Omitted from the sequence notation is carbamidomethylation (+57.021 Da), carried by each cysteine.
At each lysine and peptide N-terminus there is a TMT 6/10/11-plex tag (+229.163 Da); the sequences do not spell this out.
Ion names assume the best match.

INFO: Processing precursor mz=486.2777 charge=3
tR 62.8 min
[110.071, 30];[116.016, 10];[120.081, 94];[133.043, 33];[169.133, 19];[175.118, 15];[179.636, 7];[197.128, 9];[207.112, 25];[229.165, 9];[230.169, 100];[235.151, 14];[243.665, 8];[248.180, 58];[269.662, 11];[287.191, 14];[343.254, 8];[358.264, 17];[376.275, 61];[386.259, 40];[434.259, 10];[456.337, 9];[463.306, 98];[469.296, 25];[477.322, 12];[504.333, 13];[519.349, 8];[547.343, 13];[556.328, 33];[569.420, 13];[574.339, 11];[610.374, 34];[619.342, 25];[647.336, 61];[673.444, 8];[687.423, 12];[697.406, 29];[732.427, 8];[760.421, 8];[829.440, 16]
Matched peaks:
y1: 376.275
y2: 463.306
y3: 610.374
y4: 697.406
b1: 287.191
b2: 386.259
b4: 647.336
b5: 760.421
b3-H2O: 469.296
b6-H2O: 829.440
a2: 358.264
a4: 619.342
a5: 732.427
F immonium: 120.081
C(cam) immonium: 133.043
whole tag: 230.169
Candidate: GVTCLSFSK, probability 99%
Formula: C59[13C]8H111N13[15N]2O18S
Calculated mass: 1455.8161 Da
Observed mass: 1455.811 Da
Order not shown by the fragments: T3-C4

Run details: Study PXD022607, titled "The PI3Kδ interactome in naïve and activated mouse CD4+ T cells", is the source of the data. The sample material stems from Mus musculus. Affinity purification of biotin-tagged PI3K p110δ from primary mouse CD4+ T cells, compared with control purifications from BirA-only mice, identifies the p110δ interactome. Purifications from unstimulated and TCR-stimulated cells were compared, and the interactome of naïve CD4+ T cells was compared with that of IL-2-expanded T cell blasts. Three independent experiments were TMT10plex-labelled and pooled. Experimental condition: material: CD4+ T cell blasts; extract: streptavidin affinity purification; mixed: p110δ-AviTag vs control pull-down, unstimulated vs TCR-stimulated. Protease: trypsin. The spectra come from Q Exactive Plus, and fragmentation was by HCD.